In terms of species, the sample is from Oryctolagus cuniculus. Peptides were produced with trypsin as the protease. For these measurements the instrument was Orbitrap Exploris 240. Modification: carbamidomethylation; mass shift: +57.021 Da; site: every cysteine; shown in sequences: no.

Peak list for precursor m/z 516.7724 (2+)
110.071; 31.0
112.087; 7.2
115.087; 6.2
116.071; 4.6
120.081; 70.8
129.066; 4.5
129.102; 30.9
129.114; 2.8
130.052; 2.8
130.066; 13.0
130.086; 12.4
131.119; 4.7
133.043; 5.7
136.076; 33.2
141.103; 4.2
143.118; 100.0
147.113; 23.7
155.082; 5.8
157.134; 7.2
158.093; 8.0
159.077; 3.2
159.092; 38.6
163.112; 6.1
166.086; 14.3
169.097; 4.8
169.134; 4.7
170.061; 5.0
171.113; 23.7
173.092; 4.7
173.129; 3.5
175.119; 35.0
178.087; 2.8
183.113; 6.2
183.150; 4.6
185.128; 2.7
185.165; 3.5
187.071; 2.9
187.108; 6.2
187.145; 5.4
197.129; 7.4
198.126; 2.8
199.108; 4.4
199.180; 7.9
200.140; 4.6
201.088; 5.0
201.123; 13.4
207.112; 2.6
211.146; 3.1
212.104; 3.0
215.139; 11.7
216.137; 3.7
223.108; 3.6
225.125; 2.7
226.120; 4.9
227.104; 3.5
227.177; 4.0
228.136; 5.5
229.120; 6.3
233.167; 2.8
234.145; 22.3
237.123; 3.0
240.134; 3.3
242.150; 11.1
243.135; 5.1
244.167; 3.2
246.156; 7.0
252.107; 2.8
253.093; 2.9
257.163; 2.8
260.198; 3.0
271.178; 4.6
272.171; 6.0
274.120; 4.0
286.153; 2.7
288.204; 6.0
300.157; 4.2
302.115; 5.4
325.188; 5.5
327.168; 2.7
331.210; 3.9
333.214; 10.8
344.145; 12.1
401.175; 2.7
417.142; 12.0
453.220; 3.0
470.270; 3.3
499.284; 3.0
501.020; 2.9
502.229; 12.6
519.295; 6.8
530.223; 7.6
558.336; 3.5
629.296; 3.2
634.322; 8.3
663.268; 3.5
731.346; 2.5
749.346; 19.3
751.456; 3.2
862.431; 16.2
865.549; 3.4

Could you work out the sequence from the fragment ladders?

The precursor sits at m/z 516.7724 with charge 2+, so the neutral mass is 1031.530 Da.

Starting from water plus a proton (19.018), the y series reads from the C-terminus:
y1 147.113: +128.095 = K
y2 234.145: +87.032 = S
y3 333.214: +99.069 = V
y4 519.295: +186.081 = W
y5 634.322: +115.027 = D
y6 749.346: +115.024 = D
y7 862.431: +113.085 = L/I
From the last y ion to the whole peptide (MH+): 170.11 = possibly A + V, or G + L/I (order not shown)

Partial sequence: <170.11>LDDWVSK. Mass does not tell L from I, so L stands for either.

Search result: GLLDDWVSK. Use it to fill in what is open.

- GL: calculated 170.106, observed 170.11
Total: 1031.529 Da calculated, 1031.530 Da from the precursor.

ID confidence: 0.99
Assigned peaks:
mz,ion
147.11,y1
234.15,y2
333.21,y3
519.30,y4
634.32,y5
749.35,y6
862.43,y7
171.11,b2
129.10,y1-H2O
130.09,y1-NH3
216.14,y2-H2O
143.12,a2
344.15,int LDD
417.14,int DDW
530.22,int LDDW
159.09,imm W